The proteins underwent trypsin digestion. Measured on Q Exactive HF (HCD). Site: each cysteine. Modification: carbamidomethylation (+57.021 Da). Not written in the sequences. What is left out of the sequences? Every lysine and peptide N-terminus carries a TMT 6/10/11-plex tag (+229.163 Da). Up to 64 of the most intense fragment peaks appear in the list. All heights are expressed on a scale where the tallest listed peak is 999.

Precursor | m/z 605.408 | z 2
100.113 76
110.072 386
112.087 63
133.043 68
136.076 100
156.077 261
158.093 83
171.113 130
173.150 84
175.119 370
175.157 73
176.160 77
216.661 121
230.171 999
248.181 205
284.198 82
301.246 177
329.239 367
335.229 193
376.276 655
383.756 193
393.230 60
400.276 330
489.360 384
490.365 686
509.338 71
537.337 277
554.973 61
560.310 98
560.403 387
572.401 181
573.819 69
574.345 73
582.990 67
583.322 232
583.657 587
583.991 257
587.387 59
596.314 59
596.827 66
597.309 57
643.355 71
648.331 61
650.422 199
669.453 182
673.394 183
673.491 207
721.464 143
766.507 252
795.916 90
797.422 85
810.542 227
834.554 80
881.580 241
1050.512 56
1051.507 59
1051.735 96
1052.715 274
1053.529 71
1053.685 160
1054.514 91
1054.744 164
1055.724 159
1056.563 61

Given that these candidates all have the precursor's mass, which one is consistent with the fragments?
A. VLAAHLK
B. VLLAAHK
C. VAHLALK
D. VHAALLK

Option C.

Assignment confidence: 99%
Peak annotations: 376.276 = y1; 489.360 = y2; 560.403 = y3; 673.491 = y4; 810.542 = y5; 881.580 = y6; 329.239 = b1; 400.276 = b2; 537.337 = b3; 650.422 = b4; 721.464 = b5; 834.554 = b6; 301.246 = a1; 509.338 = a3; 110.072 = imm H; 230.171 = tag ion